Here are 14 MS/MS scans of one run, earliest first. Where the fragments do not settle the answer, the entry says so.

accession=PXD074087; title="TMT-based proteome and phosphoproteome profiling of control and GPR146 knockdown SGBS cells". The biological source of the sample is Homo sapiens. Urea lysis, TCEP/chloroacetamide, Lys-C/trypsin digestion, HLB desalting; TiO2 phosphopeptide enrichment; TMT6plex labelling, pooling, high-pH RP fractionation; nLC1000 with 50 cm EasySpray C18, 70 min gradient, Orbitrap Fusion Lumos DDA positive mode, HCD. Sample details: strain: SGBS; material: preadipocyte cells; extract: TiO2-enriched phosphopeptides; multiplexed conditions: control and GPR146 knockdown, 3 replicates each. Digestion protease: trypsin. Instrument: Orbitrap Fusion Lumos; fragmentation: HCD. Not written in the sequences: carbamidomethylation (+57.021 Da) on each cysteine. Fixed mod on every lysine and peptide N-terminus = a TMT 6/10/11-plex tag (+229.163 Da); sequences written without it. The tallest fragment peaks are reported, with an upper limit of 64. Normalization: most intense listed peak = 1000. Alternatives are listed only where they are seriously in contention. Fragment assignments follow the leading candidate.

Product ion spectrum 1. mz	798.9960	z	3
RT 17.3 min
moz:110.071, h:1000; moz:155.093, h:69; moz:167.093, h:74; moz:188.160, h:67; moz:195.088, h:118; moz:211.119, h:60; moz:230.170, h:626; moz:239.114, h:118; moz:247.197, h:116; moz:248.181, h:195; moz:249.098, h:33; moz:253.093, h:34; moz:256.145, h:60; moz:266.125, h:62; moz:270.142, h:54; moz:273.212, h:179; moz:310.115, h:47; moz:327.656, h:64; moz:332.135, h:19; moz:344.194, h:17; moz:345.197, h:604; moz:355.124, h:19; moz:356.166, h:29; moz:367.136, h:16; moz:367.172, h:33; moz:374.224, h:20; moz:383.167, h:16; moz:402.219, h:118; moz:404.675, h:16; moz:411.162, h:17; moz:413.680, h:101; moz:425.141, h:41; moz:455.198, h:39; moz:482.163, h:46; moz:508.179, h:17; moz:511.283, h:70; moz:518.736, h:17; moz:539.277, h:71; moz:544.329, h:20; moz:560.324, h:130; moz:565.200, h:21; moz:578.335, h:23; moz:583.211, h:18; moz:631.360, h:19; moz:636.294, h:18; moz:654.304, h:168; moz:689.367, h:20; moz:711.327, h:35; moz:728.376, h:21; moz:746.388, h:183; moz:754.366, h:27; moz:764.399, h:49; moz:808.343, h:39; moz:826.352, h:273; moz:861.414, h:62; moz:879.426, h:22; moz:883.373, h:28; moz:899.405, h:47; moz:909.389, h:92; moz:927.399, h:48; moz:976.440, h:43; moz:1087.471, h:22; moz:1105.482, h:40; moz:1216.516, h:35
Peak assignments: 110.071 is imm H | 167.093 is int(GH-28) | 195.088 is int(GH) | 230.170 is cleaved tag | 253.093 is int(HD) | 266.125 is int(HQ) | 270.142 is b3^2+ | 310.115 is int(GHD) | 327.656 is b4^2+ | 345.197 is b1 | 356.166 is b5^2+ | 367.136 is int(GHDG) | 374.224 is a2 | 402.219 is b2 | 404.675 is b6-18^2+ | 413.680 is b6^2+ | 425.141 is int(HDGD) | 455.198 is b7-98^2+ | 511.283 is a3 | 539.277 is b3 | 544.329 is int(GEK) | 560.324 is y3-18 | 578.335 is y3 | 631.360 is int(GEKS) | 636.294 is b4-18 | 654.304 is b4 | 689.367 is y4-18 | 711.327 is b5 | 746.388 is y5-18 | 764.399 is y5 | 808.343 is b6-18 | 826.352 is b6 | 861.414 is y6-18 | 879.426 is y6 | 909.389 is b7-98 | 976.440 is y7-18 | 1105.482 is y8-18
Rank 1: N[Deamidated]GHDGDT[Phospho]HQEDDGEKSD (moderate, 70%)
Neutral mass: 2393.966 Da

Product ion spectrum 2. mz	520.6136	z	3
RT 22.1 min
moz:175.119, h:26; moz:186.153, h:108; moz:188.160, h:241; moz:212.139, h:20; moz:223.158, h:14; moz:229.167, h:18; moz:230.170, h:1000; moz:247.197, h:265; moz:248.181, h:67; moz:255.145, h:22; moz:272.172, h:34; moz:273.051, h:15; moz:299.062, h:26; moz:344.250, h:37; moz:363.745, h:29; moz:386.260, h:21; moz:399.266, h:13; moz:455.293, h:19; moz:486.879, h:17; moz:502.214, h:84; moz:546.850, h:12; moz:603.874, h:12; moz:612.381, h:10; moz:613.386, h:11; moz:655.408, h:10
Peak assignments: 175.119 is y1 | 230.170 is cleaved tag | 255.145 is y2-17 | 272.172 is y2 | 363.745 is y4^2+ | 455.293 is b2-98
Rank 1: RS[Phospho]LS[Phospho]PKPR picked at isotope +1 (moderate, 80%)
Neutral mass: 1558.819 Da (M+1 peak)

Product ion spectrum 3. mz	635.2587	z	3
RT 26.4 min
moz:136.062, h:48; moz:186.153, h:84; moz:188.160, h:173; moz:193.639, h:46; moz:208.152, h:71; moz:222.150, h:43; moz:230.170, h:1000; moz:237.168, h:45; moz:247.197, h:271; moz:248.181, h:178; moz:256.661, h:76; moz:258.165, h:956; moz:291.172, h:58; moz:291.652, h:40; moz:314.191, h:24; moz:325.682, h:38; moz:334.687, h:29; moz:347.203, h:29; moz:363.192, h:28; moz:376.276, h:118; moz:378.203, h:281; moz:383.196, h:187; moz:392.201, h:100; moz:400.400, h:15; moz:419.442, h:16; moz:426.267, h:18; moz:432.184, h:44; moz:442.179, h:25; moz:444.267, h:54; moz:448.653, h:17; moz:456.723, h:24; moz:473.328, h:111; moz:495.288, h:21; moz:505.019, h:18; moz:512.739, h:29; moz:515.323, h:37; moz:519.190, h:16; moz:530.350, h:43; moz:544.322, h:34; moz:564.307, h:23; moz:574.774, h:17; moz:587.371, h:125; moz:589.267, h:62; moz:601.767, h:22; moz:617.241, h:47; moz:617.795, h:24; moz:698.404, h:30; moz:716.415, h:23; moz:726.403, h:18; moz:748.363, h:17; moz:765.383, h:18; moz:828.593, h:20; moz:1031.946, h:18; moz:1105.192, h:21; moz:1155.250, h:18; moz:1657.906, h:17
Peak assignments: 193.639 is b1^2+ | 222.150 is b2^2+ | 230.170 is cleaved tag | 237.168 is y2^2+ | 256.661 is b3-98^2+ | 376.276 is y1 | 426.267 is b2-17 | 473.328 is y2 | 530.350 is y3 | 587.371 is y4 | 698.404 is y5-18 | 716.415 is y5
Rank 1: RGS[Phospho]S[Phospho]S[Phospho]DEEGGPK (strong, 90%)
Matched intensity: 34% | Backbone bonds with an ion: 7 of 11 | Source protein: A-kinase anchor protein 12 (AKAP12, Q02952) | Residues: 694-705 | Taxon: Homo sapiens | Neutral mass: 1902.754 Da

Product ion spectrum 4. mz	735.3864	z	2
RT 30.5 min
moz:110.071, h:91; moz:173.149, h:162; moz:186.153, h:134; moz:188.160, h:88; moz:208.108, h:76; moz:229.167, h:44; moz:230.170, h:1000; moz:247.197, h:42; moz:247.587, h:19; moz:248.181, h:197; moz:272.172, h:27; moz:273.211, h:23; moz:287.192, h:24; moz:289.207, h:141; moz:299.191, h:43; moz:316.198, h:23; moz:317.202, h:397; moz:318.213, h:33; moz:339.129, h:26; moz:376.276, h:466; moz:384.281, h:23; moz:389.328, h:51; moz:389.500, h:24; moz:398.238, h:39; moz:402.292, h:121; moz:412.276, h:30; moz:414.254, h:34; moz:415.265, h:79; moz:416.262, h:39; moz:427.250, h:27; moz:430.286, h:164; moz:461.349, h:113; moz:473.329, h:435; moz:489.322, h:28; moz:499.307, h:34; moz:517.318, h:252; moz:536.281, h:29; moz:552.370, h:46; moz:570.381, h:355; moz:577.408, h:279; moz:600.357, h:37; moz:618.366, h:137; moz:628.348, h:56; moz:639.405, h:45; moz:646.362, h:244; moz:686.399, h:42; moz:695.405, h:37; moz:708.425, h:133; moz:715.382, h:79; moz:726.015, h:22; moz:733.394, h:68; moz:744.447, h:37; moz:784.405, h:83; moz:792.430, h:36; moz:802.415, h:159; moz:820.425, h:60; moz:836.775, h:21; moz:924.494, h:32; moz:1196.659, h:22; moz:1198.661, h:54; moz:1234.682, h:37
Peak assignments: 230.170 is cleaved tag | 289.207 is a1 | 317.202 is b1 | 376.276 is y1 | 402.292 is a2 | 412.276 is b2-18 | 430.286 is b2 | 473.329 is y2 | 489.322 is a3 | 499.307 is b3-18 | 517.318 is b3 | 552.370 is y3-18 | 570.381 is y3 | 618.366 is a4 | 628.348 is b4-18 | 639.405 is y4-98 | 646.362 is b4 | 686.399 is precursor-98^2+ | 715.382 is b5-18 | 733.394 is b5 | 802.415 is b6-98
Rank 1: SLSESS[Phospho]PPK (very strong, 99%)
Matched intensity: 64% | Backbone bonds with an ion: 8 of 8 | Source protein: LIM domain and actin-binding protein 1 (LIMA1, Q9UHB6) | Residues: 369-377 | Taxon: Homo sapiens | Neutral mass: 1468.758 Da

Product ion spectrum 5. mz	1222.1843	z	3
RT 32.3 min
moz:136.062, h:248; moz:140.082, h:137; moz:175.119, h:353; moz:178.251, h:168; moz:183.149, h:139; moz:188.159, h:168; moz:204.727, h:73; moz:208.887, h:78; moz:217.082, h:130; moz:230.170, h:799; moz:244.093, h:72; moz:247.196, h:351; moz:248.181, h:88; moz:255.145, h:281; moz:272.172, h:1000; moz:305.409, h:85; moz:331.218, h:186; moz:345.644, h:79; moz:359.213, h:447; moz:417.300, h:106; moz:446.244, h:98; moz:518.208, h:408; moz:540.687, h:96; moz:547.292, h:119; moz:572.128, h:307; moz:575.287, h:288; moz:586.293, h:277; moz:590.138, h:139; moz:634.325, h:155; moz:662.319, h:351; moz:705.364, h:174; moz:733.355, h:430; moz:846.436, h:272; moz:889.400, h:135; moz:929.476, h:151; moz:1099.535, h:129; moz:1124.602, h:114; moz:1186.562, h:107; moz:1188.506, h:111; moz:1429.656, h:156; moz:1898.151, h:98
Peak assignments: 175.119 is y1 | 217.082 is int(SE) | 230.170 is cleaved tag | 244.093 is int(EGG) | 255.145 is y2-17 | 272.172 is y2 | 331.218 is a1 | 359.213 is b1 | 446.244 is b2 | 547.292 is a3 | 575.287 is b3 | 586.293 is y5 | 634.325 is a4 | 662.319 is b4 | 705.364 is a5 | 733.355 is b5 | 846.436 is b6 | 889.400 is y8 | 929.476 is b7-64 | 1099.535 is y10 | 1186.562 is y11 | 1429.656 is y14
Rank 1: ESESALM[Oxidation]EDRDESEVS[Phospho]DEGGSPISSEGQEPR picked at isotope +1 (weak, 45%); else ESESALM[Oxidation]EDRDES[Phospho]EVSDEGGSPISSEGQEPR picked at isotope +1 (weak, 40%)
Source protein: Cyclin-G-associated kinase (GAK, O14976) | Residues: 814-844 | Taxon: Homo sapiens | Neutral mass: 3663.531 Da (M+1 peak)

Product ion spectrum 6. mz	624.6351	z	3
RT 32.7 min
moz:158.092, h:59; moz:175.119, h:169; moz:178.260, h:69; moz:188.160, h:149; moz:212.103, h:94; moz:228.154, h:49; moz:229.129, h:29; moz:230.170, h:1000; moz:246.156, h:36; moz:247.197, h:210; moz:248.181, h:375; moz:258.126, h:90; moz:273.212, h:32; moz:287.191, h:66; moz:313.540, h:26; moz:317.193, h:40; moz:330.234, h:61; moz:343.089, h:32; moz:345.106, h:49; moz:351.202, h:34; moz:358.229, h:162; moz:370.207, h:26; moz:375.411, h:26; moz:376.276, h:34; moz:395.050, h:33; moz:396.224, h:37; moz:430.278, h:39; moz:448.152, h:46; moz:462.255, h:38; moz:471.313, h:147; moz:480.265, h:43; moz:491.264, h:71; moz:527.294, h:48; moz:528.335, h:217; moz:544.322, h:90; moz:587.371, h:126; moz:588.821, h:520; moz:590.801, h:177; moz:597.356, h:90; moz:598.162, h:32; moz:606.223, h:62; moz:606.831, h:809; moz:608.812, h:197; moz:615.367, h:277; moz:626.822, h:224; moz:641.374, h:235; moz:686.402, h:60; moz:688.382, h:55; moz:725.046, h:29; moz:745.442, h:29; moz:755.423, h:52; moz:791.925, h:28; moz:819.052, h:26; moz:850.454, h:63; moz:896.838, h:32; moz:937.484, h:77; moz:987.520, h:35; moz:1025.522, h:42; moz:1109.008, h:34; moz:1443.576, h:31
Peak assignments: 158.092 is y1-17 | 175.119 is y1 | 229.129 is y2-17 | 230.170 is cleaved tag | 246.156 is y2 | 287.191 is b1 | 317.193 is y3 | 330.234 is a2 | 358.229 is b2 | 370.207 is int(NLAA) | 396.224 is int(PNLA) | 430.278 is y4 | 471.313 is b3 | 527.294 is y5-17 | 528.335 is b4 | 544.322 is y5 | 587.371 is a5 | 597.356 is b5-18 | 615.367 is b5 | 641.374 is y6 | 686.402 is b6 | 755.423 is b7-98
Rank 1: GALGSAS[Phospho]SGSM[Oxidation]PNLAAR (weak, 55%); else GALGSASSGS[Phospho]M[Oxidation]PNLAAR (very weak, 20%); else GALGSASS[Phospho]GSM[Oxidation]PNLAAR (very weak, 20%)
Source protein: FERM domain-containing protein 4A (FRMD4A, Q9P2Q2) | Residues: 791-807 | Taxon: Homo sapiens | Neutral mass: 1870.883 Da

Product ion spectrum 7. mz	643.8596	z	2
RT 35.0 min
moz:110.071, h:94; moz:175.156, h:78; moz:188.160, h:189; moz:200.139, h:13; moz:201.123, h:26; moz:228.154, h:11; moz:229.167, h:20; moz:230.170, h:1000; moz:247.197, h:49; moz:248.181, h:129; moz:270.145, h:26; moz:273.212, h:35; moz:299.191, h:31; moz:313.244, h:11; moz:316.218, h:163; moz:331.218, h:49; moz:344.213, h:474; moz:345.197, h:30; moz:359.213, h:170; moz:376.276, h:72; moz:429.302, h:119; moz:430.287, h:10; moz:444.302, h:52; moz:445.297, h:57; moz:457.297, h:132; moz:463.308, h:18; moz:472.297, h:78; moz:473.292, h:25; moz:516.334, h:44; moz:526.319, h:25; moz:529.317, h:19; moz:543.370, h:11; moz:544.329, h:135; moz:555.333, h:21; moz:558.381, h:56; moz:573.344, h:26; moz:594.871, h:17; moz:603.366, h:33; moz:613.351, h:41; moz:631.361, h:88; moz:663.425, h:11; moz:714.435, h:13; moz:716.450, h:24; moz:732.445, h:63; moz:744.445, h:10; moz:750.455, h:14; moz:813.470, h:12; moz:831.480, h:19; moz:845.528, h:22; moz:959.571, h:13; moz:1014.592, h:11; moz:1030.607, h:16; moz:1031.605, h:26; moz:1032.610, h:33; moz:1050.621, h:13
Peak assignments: 230.170 is cleaved tag | 316.218 is a1 | 344.213 is b1 | 376.276 is y1 | 429.302 is a2 | 445.297 is y2-98 | 457.297 is b2 | 516.334 is a3 | 526.319 is b3-18 | 544.329 is b3 | 558.381 is y3-98 | 594.871 is precursor-98^2+ | 603.366 is a4 | 613.351 is b4-18 | 631.361 is b4 | 716.450 is a5 | 732.445 is y5-98 | 744.445 is b5 | 813.470 is b6-98 | 845.528 is y6-98
Rank 1: NLSSLS[Phospho]K (very strong, 99%)
Matched intensity: 65% | Backbone bonds with an ion: 6 of 6 | Source protein: Vesicle-trafficking protein SEC22b (SEC22B, O75396) | Residues: 172-178 | Taxon: Homo sapiens | Neutral mass: 1285.705 Da

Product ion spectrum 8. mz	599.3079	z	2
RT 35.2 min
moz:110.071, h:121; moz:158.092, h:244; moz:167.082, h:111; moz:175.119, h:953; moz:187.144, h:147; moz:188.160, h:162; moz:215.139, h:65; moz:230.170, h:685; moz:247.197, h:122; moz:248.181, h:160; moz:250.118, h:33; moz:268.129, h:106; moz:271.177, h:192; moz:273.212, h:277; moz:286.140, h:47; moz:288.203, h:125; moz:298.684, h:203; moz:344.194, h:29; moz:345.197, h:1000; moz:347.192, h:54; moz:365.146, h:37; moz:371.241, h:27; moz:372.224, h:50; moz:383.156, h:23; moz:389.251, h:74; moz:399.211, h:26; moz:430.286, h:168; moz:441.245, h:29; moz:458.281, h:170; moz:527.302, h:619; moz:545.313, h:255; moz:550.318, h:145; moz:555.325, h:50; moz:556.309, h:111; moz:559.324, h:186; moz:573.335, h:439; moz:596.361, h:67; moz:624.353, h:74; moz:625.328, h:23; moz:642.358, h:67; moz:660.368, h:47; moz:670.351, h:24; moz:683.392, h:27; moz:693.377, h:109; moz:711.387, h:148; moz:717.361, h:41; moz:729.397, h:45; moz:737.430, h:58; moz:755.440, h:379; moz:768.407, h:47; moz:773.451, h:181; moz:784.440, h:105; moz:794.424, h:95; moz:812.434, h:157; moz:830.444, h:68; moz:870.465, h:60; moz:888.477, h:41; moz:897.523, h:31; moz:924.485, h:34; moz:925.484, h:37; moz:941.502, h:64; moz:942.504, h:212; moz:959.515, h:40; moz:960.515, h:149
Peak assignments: 158.092 is y1-17 | 175.119 is y1 | 187.144 is int(TL-28) | 215.139 is int(TL) | 230.170 is cleaved tag | 268.129 is int(PST-18) | 271.177 is y2-17 | 286.140 is int(PST) | 288.203 is y2 | 345.197 is b1 | 371.241 is y3-18 | 372.224 is y3-17 | 389.251 is y3 | 430.286 is a2 | 458.281 is b2 | 527.302 is b3-98 | 550.318 is precursor-98^2+ | 555.325 is y5-18 | 556.309 is y5-17 | 573.335 is y5 | 624.353 is b4-98 | 642.358 is y6-98 | 711.387 is b5-98 | 755.440 is y7-98 | 812.434 is b6-98
Rank 1: DIS[Phospho]PSTLR (very strong, 99%)
Matched intensity: 65% | Backbone bonds with an ion: 6 of 7 | Source protein: Bcl-2-associated transcription factor 1 (BCLAF1, Q9NYF8) | Residues: 656-663 | Taxon: Homo sapiens | Neutral mass: 1196.601 Da

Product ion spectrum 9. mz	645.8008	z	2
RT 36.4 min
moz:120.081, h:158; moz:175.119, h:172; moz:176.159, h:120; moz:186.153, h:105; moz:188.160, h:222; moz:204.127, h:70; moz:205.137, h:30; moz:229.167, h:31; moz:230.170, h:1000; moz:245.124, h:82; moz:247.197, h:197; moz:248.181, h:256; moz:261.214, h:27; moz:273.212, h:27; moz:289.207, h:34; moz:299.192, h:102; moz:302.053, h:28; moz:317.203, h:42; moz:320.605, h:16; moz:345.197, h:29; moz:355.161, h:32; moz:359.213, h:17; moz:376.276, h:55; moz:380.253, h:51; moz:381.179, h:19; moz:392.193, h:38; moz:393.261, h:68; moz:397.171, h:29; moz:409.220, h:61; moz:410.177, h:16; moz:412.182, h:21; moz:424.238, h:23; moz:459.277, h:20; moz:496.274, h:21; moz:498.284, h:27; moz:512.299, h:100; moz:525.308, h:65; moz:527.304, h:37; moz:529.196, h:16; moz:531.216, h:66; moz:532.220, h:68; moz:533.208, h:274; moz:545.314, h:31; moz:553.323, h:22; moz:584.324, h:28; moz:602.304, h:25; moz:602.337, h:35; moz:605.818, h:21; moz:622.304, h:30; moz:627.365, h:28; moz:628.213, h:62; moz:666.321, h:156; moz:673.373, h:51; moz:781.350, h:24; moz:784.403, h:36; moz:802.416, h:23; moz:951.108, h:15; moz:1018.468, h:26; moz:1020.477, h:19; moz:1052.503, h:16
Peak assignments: 120.081 is imm F | 175.119 is y1 | 230.170 is cleaved tag | 245.124 is y2-17 | 392.193 is y3-17 | 397.171 is b1 | 409.220 is y3 | 527.304 is b3-98 | 584.324 is b4-98 | 666.321 is y6 | 781.350 is y7 | 784.403 is b6-98
Rank 1: S[Phospho]LDGAEFSR (strong, 85%)
Matched intensity: 40% | Backbone bonds with an ion: 5 of 8 | Source protein: Band 4.1-like protein 1 (EPB41L1, Q9H4G0) | Residues: 430-438 | Taxon: Homo sapiens | Neutral mass: 1289.587 Da

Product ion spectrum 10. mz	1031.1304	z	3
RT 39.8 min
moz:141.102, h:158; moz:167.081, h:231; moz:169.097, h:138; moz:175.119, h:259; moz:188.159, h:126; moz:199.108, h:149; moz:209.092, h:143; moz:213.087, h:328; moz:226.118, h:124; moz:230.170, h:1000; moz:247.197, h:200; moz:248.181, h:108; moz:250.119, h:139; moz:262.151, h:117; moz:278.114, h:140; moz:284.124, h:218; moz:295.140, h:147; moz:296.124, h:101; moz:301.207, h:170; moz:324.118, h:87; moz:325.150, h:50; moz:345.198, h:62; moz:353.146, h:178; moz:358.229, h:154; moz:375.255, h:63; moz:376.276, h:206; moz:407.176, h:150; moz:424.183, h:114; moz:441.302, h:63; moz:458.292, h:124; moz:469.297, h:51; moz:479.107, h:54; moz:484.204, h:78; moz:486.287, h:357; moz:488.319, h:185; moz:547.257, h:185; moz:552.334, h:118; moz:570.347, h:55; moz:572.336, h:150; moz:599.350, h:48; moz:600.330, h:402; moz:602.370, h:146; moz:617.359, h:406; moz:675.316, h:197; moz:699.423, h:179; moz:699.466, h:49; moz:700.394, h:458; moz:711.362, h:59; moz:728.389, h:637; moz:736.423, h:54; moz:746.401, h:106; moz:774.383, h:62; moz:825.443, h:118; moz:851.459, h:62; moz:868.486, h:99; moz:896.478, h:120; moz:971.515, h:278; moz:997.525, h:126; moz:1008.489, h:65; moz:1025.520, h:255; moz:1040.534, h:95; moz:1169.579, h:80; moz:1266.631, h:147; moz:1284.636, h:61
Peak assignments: 175.119 is y1 | 230.170 is cleaved tag | 262.151 is y2 | 284.124 is int(PDA) | 301.207 is b1 | 358.229 is b2 | 458.292 is a3 | 484.204 is int(PQEE) | 486.287 is b3 | 488.319 is y4 | 572.336 is a4 | 599.350 is y5-18 | 600.330 is b4 | 617.359 is y5 | 700.394 is a5 | 711.362 is b5-17 | 728.389 is b5 | 746.401 is y6 | 825.443 is b6 | 868.486 is a7 | 896.478 is b7 | 971.515 is y8 | 997.525 is a8 | 1008.489 is b8-17 | 1025.520 is b8 | 1040.534 is y9-98 | 1169.579 is y10-98 | 1266.631 is y11-98
Rank 1: AGQNQPAEPDASACTPES[Phospho]PQEELLSR (strong, 90%)
Matched intensity: 59% | Backbone bonds with an ion: 14 of 25 | Source protein: Junctional cadherin 5-associated protein (JCAD, Q9P266) | Residues: 1106-1131 | Taxon: Homo sapiens | Neutral mass: 3090.369 Da

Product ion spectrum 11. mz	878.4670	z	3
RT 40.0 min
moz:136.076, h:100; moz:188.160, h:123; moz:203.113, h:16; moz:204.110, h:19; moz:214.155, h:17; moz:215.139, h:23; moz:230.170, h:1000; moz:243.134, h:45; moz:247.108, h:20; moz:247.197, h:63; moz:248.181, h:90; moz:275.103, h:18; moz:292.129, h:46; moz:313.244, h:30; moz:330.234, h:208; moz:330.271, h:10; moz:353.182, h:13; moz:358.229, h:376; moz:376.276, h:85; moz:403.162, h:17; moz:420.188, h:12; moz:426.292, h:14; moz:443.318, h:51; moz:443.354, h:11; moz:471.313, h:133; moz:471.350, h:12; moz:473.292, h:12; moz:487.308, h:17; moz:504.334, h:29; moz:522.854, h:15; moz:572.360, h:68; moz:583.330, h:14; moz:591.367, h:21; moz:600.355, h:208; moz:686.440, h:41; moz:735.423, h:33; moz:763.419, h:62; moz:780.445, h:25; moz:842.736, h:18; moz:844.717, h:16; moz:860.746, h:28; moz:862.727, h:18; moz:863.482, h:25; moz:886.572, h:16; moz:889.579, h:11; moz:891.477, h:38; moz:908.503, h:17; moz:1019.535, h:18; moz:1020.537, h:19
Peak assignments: 136.076 is imm Y | 215.139 is int(LE-28) | 230.170 is cleaved tag | 243.134 is int(LE) | 292.129 is int(YQ) | 330.234 is a1 | 358.229 is b1 | 376.276 is y1 | 420.188 is int(YQQ) | 443.318 is a2 | 443.354 is int(KL-28) | 471.313 is b2 | 471.350 is int(KL) | 473.292 is int(DK) | 487.308 is y2-17 | 504.334 is y2 | 572.360 is a3 | 583.330 is b3-17 | 600.355 is b3 | 686.440 is y4-98 | 735.423 is a4 | 763.419 is b4 | 863.482 is a5 | 891.477 is b5 | 1019.535 is b6 | 1020.537 is b6 isotope
Rank 1: QLEYQQLEDDKLS[Phospho]QK picked at isotope +1 (very strong, 98%)
Matched intensity: 81% | Backbone bonds with an ion: 8 of 14 | Source protein: Band 4.1-like protein 3 (EPB41L3, Q9Y2J2) | Residues: 76-90 | Taxon: Homo sapiens | Neutral mass: 2632.379 Da (M+1 peak)

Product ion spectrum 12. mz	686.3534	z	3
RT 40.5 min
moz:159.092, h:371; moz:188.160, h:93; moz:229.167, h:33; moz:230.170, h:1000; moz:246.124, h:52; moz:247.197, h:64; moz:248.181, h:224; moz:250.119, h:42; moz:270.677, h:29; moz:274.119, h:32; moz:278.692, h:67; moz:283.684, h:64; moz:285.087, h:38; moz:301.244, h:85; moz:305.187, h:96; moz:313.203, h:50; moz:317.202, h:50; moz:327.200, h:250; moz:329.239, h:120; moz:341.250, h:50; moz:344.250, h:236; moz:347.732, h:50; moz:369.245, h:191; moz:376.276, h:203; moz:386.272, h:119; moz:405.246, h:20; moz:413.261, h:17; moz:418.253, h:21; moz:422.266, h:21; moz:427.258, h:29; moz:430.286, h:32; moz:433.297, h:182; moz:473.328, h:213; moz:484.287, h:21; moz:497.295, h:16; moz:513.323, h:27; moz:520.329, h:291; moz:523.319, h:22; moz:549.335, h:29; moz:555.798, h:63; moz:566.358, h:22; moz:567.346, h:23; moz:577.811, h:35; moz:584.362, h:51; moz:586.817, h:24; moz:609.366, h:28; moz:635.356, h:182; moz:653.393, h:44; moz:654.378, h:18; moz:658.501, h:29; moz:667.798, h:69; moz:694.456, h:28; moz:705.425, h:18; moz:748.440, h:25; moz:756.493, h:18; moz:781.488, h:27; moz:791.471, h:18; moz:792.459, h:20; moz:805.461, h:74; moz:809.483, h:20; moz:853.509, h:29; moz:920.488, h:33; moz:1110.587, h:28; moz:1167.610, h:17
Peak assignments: 159.092 is imm W | 230.170 is cleaved tag | 283.684 is b3-18^2+ | 327.200 is b4-98^2+ | 376.276 is y1 | 386.272 is b1 | 427.258 is b6-98^2+ | 433.297 is y2 | 520.329 is y3 | 566.358 is b3-18 | 567.346 is b3-17 | 577.811 is b8-98^2+ | 635.356 is y4 | 653.393 is b4-98 | 748.440 is y5 | 805.461 is y6 | 853.509 is b6-98 | 920.488 is y7
Rank 1: RPTS[Phospho]ISWDGLDSGK (moderate, 65%); else RPT[Phospho]SISWDGLDSGK (very weak, 20%); else RPTSIS[Phospho]WDGLDSGK (very weak, 10%)
Source protein: Phosphatidylethanolamine-binding protein 1 (PEBP1, P30086) | Residues: 49-62 | Taxon: Homo sapiens | Neutral mass: 2056.038 Da

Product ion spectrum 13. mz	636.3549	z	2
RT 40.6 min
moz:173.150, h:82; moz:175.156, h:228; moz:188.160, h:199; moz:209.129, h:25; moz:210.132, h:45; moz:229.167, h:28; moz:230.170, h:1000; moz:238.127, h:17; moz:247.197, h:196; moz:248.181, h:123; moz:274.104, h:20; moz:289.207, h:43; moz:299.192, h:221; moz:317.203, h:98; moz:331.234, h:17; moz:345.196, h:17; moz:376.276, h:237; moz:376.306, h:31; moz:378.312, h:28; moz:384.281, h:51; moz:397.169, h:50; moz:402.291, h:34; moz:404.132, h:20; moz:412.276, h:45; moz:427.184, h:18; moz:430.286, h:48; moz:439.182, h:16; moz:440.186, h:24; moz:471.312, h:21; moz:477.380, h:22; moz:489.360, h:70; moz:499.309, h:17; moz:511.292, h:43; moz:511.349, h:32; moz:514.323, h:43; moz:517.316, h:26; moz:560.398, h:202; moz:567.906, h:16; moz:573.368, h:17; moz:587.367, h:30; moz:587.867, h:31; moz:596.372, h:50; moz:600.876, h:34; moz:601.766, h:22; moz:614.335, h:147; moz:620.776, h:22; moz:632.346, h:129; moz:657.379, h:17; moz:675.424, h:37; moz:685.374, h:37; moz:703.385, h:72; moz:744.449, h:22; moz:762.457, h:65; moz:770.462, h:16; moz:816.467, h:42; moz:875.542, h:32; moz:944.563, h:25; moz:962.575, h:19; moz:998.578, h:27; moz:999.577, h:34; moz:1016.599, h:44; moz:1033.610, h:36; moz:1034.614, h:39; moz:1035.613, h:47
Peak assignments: 230.170 is cleaved tag | 274.104 is int(SDA) | 376.276 is y1 | 397.169 is b1 | 412.276 is b2-98 | 489.360 is y2 | 499.309 is b3-98 | 560.398 is y3 | 587.367 is precursor-98^2+ | 587.867 is precursor-98^2+ isotope | 614.335 is b4-98 | 675.424 is y4 | 685.374 is b5-98 | 744.449 is y5-18 | 762.457 is y5 | 875.542 is y6
Rank 1: S[Phospho]LSDALK (very strong, 98%)
Matched intensity: 45% | Backbone bonds with an ion: 6 of 6 | Source protein: Perilipin-1 (PLIN1, O60240) | Residues: 382-388 | Taxon: Homo sapiens | Neutral mass: 1270.695 Da

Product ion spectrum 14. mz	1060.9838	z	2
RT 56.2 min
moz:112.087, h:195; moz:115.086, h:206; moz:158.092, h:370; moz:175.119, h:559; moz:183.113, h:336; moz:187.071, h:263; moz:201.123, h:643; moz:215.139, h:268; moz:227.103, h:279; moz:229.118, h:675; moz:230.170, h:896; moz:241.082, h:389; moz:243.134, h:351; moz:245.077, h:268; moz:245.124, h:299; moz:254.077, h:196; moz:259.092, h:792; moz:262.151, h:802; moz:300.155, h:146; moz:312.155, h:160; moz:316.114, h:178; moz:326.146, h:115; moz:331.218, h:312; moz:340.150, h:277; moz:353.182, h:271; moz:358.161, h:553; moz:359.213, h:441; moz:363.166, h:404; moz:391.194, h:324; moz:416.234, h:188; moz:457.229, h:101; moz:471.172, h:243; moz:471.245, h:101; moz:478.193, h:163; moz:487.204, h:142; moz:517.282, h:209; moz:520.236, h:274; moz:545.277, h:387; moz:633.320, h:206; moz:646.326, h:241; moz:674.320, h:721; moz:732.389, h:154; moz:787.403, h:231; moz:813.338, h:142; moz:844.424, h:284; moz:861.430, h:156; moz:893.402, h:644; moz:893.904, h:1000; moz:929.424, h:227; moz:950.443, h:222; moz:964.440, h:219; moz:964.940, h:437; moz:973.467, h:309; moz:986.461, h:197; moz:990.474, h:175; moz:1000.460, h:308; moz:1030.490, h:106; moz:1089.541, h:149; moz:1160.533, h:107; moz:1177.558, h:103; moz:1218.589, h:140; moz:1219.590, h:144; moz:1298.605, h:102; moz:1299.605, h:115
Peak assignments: 112.087 is imm R-17 | 158.092 is y1-17 | 175.119 is y1 | 230.170 is cleaved tag | 245.124 is y2-17 | 262.151 is y2 | 331.218 is b1 | 391.194 is y3
Rank 1: TS[Phospho]ENQGWGLGTNSSESR picked at isotope +2 (weak, 40%); else ADEEEMLDNLPEAGDSR picked at isotope +1 (very weak, 25%)
Neutral mass: 2119.953 Da (M+2 peak)